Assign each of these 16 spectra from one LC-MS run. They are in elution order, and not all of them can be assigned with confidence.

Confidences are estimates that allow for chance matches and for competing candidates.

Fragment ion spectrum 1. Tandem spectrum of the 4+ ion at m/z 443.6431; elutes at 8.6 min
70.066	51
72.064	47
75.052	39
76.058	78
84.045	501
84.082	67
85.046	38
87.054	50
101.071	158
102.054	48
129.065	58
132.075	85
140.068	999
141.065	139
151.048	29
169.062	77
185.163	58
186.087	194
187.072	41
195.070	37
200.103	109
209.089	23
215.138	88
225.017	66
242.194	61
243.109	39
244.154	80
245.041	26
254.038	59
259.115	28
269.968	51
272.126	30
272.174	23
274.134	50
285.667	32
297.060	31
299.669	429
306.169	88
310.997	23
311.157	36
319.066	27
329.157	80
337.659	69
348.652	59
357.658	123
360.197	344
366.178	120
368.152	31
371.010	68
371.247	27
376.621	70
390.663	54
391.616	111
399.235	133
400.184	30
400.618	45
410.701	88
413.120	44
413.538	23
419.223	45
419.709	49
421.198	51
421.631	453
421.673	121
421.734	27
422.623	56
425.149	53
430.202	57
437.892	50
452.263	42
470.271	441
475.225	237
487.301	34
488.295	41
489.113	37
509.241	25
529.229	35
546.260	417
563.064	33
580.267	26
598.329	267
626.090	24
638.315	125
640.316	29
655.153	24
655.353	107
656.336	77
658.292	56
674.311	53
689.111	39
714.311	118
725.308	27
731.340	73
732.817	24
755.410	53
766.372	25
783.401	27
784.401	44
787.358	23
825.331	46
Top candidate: unidentified
A peptide near this m/z would explain some peaks: RIEAQGQADANR, charge 3, m/z 443.56; its peaks: 360.197 is y3 | 399.235 is b3 | 470.271 is b4 | 475.225 is y4 | 546.260 is y5 | 598.329 is b5 | 655.353 is b6 | 731.340 is y7

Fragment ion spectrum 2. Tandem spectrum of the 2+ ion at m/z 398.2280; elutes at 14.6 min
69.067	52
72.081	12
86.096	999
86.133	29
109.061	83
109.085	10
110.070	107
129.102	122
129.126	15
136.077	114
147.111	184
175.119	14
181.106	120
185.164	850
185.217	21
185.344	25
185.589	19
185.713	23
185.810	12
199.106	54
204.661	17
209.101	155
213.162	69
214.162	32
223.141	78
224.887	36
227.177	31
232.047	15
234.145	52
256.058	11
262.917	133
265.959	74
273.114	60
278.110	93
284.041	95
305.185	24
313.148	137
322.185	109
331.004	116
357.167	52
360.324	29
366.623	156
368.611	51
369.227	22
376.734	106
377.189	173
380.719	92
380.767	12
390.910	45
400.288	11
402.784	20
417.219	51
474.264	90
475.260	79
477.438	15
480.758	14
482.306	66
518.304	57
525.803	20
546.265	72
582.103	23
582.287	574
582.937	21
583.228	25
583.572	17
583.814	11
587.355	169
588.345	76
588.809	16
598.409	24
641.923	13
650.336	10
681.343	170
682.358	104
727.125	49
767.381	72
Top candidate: unknown

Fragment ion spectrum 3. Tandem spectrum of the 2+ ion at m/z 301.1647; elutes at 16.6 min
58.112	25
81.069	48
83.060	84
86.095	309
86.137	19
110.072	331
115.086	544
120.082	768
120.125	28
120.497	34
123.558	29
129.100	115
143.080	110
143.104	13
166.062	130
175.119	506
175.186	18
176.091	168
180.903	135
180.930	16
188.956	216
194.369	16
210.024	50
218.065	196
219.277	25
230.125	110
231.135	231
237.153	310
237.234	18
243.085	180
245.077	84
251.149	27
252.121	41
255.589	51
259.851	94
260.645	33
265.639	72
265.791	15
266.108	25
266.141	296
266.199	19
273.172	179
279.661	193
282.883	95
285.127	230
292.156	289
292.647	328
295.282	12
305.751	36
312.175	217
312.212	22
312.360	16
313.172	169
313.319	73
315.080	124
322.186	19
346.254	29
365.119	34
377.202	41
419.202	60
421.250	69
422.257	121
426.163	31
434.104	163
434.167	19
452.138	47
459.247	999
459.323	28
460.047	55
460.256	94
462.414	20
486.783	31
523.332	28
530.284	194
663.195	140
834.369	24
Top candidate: unassigned

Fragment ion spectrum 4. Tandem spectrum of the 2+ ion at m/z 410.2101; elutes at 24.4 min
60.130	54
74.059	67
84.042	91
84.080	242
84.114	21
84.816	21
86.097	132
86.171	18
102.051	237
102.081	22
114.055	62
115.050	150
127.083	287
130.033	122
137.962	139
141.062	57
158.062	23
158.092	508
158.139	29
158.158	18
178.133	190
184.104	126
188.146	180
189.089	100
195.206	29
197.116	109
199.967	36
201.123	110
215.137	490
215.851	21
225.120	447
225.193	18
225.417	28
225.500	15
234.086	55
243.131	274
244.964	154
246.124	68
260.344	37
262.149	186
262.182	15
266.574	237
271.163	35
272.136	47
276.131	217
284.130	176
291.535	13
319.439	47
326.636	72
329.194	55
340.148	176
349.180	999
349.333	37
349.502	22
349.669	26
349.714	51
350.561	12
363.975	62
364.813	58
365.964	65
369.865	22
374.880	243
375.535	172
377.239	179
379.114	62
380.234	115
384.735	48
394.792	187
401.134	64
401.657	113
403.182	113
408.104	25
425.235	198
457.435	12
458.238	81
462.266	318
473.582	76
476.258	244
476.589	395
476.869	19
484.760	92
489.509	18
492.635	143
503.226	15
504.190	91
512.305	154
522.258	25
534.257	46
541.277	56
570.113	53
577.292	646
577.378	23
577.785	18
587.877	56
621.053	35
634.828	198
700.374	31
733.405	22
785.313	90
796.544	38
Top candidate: ELDISSR
Certainty: 35%
Marked peaks: 84.042 is E-H2O immonium | 86.097 is L/I immonium | 158.092 is y1-NH3 | 215.137 is a2 | 225.120 is b2-H2O | 243.131 is b2 | 262.149 is y2 | 340.148 is b3-H2O | 349.180 is y3 | 462.266 is y4 | 577.292 is y5

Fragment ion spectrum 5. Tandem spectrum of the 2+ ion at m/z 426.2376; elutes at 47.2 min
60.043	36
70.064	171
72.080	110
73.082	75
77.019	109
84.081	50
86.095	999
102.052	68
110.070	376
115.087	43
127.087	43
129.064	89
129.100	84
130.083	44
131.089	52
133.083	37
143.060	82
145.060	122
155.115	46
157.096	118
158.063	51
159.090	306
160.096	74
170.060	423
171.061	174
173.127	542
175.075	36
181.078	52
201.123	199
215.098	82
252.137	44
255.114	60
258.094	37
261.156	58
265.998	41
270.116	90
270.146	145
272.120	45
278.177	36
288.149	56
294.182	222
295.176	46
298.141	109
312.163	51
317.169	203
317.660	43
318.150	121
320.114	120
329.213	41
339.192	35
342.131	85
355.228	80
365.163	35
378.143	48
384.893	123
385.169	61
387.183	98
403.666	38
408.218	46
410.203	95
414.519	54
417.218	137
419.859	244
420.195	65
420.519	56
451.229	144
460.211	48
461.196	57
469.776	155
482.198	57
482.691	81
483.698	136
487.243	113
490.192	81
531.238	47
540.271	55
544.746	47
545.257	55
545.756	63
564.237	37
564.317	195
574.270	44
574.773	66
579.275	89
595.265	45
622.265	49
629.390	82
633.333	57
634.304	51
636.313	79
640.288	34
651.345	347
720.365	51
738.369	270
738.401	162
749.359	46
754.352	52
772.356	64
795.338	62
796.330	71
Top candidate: LSSLFER
Certainty: 70%
Marked peaks: 86.095 is L/I immonium | 173.127 is a2 | 201.123 is b2 | 270.146 is b3-H2O | 317.169 is y5-H2O^2+ | 317.660 is y5-NH3^2+ | 451.229 is y3 | 564.317 is y4 | 633.333 is y5-H2O | 651.345 is y5 | 720.365 is y6-H2O

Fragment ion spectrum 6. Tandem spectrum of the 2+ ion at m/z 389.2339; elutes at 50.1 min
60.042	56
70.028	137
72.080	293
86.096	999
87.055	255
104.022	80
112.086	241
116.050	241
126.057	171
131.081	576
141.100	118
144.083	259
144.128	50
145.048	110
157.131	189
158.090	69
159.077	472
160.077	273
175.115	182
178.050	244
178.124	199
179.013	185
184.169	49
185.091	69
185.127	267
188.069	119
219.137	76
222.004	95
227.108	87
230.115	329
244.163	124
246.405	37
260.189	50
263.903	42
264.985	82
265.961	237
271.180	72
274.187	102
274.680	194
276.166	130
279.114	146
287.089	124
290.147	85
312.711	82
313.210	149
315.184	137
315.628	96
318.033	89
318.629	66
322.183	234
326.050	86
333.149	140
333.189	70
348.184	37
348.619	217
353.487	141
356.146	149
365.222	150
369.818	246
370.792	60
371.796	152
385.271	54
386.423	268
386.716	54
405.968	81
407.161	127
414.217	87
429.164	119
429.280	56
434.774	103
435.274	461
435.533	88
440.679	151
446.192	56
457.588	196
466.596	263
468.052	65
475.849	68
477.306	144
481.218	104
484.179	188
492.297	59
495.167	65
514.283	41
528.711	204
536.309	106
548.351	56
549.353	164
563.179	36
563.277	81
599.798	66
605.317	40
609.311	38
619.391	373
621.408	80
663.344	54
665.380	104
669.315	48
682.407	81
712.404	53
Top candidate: SAALIFR
Certainty: 40%
Marked peaks: 86.096 is L/I immonium | 112.086 is R-NH3 immonium | 131.081 is a2 | 158.090 is y1-NH3 | 159.077 is b2 | 230.115 is b3 | 274.680 is y4^2+ | 322.183 is y2 | 435.274 is y3 | 548.351 is y4 | 619.391 is y5

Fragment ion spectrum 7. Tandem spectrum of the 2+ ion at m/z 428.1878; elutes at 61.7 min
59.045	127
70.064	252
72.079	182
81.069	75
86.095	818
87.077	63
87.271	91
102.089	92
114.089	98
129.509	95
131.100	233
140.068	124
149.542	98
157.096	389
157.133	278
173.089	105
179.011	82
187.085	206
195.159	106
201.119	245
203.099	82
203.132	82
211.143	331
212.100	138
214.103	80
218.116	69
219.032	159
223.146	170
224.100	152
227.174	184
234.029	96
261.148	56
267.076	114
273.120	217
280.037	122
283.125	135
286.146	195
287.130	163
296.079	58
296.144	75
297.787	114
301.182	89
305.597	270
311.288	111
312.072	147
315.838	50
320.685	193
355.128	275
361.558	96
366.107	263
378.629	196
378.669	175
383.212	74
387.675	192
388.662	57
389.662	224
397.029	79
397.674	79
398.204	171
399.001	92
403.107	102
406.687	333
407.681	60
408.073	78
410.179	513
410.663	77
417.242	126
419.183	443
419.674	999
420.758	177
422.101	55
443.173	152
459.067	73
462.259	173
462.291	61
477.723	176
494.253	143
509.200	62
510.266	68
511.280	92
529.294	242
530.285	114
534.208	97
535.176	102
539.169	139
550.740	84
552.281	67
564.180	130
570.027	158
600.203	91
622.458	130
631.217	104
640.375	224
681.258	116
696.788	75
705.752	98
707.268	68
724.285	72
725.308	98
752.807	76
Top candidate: none found

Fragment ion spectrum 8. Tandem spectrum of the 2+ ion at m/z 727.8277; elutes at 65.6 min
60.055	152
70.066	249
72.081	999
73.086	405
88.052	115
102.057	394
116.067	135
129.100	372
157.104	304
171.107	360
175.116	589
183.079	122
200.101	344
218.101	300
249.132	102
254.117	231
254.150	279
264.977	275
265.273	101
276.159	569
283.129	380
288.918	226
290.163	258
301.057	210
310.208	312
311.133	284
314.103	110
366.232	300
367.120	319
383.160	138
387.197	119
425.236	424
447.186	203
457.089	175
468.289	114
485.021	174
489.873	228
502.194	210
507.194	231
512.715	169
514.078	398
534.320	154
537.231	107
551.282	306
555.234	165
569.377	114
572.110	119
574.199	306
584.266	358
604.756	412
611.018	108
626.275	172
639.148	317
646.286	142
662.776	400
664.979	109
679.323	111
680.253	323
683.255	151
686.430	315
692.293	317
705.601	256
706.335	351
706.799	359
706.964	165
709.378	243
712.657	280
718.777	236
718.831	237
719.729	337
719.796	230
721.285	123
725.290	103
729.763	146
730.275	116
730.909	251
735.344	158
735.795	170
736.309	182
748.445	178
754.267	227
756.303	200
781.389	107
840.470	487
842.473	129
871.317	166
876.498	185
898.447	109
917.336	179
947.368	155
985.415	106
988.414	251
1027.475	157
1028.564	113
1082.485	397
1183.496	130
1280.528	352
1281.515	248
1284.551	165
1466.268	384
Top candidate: unidentified

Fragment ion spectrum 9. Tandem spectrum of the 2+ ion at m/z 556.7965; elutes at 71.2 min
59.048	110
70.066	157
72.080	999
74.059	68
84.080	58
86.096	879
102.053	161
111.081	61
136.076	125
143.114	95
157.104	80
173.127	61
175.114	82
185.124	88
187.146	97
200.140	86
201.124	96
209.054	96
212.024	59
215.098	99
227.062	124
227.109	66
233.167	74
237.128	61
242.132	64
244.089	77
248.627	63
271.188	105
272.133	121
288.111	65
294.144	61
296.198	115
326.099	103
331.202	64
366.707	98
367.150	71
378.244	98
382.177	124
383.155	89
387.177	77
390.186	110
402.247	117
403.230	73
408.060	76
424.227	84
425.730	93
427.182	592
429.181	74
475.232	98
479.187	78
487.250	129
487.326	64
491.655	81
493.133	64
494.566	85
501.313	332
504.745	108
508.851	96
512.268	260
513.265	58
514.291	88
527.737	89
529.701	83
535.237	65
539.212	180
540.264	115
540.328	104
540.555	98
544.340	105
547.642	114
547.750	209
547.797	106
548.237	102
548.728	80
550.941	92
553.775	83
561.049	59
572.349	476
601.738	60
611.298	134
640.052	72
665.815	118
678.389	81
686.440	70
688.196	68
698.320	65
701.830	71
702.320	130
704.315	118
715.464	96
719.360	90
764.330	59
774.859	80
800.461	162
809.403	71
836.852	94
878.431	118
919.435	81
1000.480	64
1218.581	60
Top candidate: no peptide assigned

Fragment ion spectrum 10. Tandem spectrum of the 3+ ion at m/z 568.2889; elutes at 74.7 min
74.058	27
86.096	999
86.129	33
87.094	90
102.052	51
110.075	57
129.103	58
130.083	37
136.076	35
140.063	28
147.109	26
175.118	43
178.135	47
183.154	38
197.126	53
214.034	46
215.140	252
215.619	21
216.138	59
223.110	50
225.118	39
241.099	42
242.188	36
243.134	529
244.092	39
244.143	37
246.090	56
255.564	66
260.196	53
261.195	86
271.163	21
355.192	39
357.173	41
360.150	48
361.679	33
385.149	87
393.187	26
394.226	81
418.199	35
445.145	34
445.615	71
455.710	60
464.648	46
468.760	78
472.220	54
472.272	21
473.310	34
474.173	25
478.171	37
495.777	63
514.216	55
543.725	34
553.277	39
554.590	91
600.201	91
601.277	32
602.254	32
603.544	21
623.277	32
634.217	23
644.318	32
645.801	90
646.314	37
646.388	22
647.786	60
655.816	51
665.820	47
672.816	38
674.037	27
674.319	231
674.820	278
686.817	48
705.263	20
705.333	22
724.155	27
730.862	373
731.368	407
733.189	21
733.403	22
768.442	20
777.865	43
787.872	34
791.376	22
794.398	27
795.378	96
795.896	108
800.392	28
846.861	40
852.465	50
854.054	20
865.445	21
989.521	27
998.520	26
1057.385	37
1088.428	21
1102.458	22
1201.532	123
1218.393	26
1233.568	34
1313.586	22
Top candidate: IEIGGEDHTFMNVLK
Certainty: 98%
Error: +3.1 ppm; Stretches of unproven order: G5-D7, T9-M11, N12-V13, L14-K15
Marked peaks: 86.096 is L/I immonium | 129.103 is y1-H2O | 215.140 is a2 | 242.188 is y2-H2O | 243.134 is b2 | 244.092 is int(GGE) | 260.196 is y2 | 357.173 is int(EIGG) | 473.310 is y4 | 645.801 is y11^2+ | 674.319 is y12^2+ | 674.820 is y12^2+ isotope | 730.862 is y13^2+ | 731.368 is y13^2+ isotope | 795.378 is y14^2+ | 852.465 is y7 | 989.521 is y8

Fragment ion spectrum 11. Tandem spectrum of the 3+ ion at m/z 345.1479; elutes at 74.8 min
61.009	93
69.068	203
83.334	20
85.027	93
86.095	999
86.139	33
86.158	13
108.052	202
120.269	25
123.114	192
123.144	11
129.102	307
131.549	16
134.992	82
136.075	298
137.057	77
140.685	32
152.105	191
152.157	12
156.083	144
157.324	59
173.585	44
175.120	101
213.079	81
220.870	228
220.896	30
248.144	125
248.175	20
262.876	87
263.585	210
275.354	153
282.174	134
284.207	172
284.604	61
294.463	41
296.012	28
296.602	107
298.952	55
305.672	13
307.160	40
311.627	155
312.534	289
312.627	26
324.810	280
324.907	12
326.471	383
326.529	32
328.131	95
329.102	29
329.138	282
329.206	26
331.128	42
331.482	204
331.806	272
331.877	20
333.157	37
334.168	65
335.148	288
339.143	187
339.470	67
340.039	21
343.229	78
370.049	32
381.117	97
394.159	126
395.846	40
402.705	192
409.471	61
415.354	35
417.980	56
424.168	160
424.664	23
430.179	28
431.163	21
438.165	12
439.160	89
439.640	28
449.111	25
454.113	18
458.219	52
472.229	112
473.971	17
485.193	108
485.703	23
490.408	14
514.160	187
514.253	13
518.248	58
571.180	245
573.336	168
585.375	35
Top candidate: no confident match

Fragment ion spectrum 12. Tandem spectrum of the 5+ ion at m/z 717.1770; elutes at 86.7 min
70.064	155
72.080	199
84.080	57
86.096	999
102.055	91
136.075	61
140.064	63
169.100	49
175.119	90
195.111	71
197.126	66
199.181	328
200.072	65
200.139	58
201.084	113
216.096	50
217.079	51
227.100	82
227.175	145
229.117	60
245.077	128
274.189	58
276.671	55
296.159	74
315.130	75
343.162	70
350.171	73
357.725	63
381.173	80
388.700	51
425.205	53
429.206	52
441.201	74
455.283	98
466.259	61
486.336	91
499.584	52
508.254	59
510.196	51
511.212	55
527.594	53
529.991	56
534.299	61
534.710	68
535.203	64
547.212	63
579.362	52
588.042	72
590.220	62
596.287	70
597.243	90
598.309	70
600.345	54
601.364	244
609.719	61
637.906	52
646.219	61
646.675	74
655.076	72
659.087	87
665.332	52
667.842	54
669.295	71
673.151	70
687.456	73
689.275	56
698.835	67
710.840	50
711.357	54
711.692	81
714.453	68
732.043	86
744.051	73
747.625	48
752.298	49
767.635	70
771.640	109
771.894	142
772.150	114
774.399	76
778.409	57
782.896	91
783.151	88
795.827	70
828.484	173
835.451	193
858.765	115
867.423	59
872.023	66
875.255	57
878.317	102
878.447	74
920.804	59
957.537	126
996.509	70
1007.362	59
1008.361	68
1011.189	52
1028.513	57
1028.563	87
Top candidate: unknown
A peptide near this m/z would explain some peaks: VGADDMSSDEIAENIDVIVR, charge 3, m/z 716.68; its peaks: 175.119 is y1 | 274.189 is y2 | 343.162 is b4 | 486.336 is y4 | 601.364 is y5 | 714.453 is y6 | 878.317 is b9 | 957.537 is y8 | 1007.362 is b10

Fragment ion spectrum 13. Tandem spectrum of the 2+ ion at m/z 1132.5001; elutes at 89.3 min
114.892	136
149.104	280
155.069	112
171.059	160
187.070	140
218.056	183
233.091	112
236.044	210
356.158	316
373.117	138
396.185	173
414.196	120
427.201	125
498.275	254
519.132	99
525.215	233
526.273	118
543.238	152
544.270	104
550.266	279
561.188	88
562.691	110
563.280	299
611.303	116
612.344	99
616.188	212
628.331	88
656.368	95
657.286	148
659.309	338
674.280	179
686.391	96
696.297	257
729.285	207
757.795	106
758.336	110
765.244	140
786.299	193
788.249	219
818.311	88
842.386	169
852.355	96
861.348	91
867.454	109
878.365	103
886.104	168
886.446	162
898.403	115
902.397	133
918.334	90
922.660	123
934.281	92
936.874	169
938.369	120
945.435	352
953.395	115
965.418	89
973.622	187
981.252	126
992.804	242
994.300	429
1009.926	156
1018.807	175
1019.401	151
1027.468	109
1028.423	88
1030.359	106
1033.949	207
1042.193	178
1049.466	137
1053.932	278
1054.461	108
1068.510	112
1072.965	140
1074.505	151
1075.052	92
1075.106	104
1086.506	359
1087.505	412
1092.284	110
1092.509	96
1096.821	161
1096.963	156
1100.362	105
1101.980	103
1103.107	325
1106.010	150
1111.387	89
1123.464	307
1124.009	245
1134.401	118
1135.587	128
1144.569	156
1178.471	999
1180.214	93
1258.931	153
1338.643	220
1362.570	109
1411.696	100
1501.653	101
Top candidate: LGEMIDGADALPDC[Carbamidomethyl]NELGC[Carbamidomethyl]TL
Certainty: 75%
Marked peaks: 526.273 is b5-H2O | 544.270 is b5 | 563.280 is y5 | 659.309 is b6 | 902.397 is b9 | 1068.510 is b11-H2O | 1086.506 is b11 | 1087.505 is b11 isotope | 1123.464 is parent-H2O^2+ | 1178.471 is y10 | 1362.570 is y12

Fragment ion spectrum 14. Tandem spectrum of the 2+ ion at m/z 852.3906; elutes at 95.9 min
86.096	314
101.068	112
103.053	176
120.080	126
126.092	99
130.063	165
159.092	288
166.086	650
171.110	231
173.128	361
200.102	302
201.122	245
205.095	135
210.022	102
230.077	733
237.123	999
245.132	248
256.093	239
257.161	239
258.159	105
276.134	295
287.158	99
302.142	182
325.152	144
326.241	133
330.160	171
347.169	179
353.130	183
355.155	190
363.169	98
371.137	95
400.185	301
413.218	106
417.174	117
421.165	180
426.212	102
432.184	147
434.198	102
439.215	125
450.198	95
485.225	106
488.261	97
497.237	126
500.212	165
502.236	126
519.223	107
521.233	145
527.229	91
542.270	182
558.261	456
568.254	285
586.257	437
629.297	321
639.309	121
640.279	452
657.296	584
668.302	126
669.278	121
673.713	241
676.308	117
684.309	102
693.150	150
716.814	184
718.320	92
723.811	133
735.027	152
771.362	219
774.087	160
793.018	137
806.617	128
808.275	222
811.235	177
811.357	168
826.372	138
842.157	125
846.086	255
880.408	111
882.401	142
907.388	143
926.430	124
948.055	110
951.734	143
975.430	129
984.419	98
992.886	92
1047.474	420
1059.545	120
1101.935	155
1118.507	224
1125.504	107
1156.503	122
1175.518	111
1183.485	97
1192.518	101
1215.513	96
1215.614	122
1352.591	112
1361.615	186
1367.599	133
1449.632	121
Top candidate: unassigned

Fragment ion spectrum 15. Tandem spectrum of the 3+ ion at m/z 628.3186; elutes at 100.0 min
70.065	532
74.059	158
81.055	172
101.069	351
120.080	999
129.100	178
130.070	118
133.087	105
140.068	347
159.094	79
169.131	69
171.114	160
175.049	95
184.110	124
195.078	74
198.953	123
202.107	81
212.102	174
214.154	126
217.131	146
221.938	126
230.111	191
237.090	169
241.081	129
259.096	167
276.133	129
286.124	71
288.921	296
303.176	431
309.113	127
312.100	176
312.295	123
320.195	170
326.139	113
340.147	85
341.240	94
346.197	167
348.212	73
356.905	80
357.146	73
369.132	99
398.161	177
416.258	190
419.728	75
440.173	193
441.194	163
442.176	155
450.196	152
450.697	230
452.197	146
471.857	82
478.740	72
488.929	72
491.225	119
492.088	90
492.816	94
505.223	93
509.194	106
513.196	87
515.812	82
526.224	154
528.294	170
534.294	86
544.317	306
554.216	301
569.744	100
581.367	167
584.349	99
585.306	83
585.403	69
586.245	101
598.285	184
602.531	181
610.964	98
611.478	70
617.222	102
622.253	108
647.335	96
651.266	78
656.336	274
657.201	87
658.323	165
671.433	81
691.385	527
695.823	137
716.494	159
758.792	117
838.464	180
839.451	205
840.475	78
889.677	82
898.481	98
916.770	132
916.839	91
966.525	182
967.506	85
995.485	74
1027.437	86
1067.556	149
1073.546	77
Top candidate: no reliable match

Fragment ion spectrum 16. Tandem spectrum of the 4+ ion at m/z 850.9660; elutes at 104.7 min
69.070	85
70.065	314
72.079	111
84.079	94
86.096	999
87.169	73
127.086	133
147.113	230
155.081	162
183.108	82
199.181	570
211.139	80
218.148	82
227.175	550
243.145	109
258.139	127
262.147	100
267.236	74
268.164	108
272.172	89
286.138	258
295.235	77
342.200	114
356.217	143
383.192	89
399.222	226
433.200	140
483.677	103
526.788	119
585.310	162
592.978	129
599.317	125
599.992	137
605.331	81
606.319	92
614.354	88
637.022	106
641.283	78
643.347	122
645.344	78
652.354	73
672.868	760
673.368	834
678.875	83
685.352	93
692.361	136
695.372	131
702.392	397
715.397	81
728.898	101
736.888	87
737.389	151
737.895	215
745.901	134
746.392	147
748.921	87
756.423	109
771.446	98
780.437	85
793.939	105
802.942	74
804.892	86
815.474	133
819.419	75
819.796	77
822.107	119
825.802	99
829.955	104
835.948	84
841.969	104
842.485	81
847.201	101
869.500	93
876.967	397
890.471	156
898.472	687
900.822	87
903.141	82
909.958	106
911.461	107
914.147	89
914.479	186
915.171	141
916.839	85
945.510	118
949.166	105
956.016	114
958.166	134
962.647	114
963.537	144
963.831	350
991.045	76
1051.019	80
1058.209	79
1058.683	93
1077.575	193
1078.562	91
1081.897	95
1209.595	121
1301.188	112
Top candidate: unassigned

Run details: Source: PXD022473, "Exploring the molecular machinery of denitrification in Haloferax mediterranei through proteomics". Organism: Haloferax mediterranei ATCC 33500. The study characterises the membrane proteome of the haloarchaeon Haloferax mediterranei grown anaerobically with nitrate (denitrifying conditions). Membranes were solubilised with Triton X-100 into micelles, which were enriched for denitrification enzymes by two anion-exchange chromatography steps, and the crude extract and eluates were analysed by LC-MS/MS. Sample details: strain: R-4 (ATCC 33500); material: membrane fraction (detergent micelles); genotype: wild type; treatment: anaerobic with 50 mM nitrate (denitrifying); time: 6 days anaerobic incubation; medium: 20% salt water with 0.5% yeast extract; extract: Triton X-100 solubilised membrane proteins; method: reversed-phase peptide LC, positive ESI QTOF, Auto MS/MS. Enzyme: trypsin. The peptide ions were fragmented by CID.